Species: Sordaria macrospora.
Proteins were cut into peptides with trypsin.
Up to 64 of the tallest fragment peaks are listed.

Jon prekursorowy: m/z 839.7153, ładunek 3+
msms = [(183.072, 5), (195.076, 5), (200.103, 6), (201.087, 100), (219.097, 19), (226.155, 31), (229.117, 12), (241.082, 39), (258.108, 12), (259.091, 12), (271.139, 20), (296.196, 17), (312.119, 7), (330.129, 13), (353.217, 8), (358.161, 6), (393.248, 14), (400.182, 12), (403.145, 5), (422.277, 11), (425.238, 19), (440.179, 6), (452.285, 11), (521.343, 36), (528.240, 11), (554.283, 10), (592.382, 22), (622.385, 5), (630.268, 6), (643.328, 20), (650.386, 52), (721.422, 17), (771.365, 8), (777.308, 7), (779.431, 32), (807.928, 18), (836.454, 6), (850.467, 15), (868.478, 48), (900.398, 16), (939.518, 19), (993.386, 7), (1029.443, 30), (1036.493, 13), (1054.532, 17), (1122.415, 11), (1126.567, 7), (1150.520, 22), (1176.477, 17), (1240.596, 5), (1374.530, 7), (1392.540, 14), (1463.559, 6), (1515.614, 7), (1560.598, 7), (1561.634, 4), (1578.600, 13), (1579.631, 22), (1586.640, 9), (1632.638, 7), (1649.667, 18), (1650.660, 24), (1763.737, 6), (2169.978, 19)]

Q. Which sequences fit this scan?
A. AAQEGAKDEEM[+15.9949]TDADAPKPVVEEA (prob. 99%)

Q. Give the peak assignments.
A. internal AQ 200.103; y2-H2O 201.087; y2 219.097; internal PK 226.155; internal VE 229.117; internal EE-H2O 241.082; internal QE 258.108; internal EE 259.091; b3 271.139; internal PVV 296.196; y3-H2O 330.129; internal VEE 358.161; b4 400.182; internal TDAD 403.145; internal PKPV 422.277; internal PVVE 425.238; b5-NH3 440.179; internal PKPVV 521.343; b6 528.240; y11-H2O(2+) 554.283; b12-H2O(2+) 630.268; y6 643.328; internal PKPVVE 650.386; b8 771.365; y8-H2O 850.467; y8 868.478; b9 900.398; y9 939.518; b10 1029.443; y10 1054.532; b11 1176.477; y12 1240.596; b13-H2O 1374.530; b13 1392.540; b15-H2O 1560.598; b15 1578.600; b16-NH3 1632.638; b16 1649.667; b16 13C 1650.660; b21 2169.978

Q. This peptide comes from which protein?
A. Heat shock protein Hsp88 (SMACR_01721, A0A8S8ZYJ1), residues 684 to 707.